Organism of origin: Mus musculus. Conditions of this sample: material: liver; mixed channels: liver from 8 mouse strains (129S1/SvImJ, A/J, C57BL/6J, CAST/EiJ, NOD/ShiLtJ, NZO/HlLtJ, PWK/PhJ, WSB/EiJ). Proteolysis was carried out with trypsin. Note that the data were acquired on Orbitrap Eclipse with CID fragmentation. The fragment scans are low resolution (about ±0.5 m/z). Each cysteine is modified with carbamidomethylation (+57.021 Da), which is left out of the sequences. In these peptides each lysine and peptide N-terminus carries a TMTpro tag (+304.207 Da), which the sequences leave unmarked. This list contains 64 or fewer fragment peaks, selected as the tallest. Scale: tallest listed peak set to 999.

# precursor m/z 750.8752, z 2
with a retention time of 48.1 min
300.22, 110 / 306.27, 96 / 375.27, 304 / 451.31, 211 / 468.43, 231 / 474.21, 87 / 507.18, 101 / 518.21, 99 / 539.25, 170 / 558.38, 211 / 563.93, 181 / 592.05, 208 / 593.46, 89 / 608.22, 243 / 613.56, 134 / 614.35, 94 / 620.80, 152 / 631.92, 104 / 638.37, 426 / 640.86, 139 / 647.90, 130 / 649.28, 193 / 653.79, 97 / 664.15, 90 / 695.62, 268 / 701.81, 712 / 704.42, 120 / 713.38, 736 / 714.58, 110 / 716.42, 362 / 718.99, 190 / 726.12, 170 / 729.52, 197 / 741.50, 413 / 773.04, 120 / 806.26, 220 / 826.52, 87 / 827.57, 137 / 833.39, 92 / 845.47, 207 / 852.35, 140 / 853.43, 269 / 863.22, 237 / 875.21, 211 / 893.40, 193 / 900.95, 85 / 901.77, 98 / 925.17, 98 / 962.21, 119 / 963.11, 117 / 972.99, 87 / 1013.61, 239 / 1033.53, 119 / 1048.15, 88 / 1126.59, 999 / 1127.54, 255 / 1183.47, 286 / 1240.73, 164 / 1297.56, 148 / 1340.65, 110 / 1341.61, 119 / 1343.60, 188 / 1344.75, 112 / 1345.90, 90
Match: YAVGSACIGGGQG
P(correct): 99%
Also possible: none found
Molecular formula: C57[13C]7H102N16[15N]2O21S; Theoretical neutral mass: 1499.7363 Da; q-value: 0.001; Source protein: 3-ketoacyl-CoA thiolase, mitochondrial (Acaa2, Q8BWT1); Residues: 376-388; Organism: Mus musculus; Measured neutral mass: 1499.736 Da; Specificity: one end was not made by the enzyme
Assignments: y5 = 375.27, y9 = 806.26, y10 = 863.22, y12 = 1033.53, b1 = 468.43, b2 = 539.25, b3 = 638.37, b4 = 695.62, b6 = 853.43, b7 = 1013.61, b8 = 1126.59, b9 = 1183.47, b10 = 1240.73, b11 = 1297.56, y4-H2O = 300.22, p-H2O^2 = 741.50, b8+i = 1127.54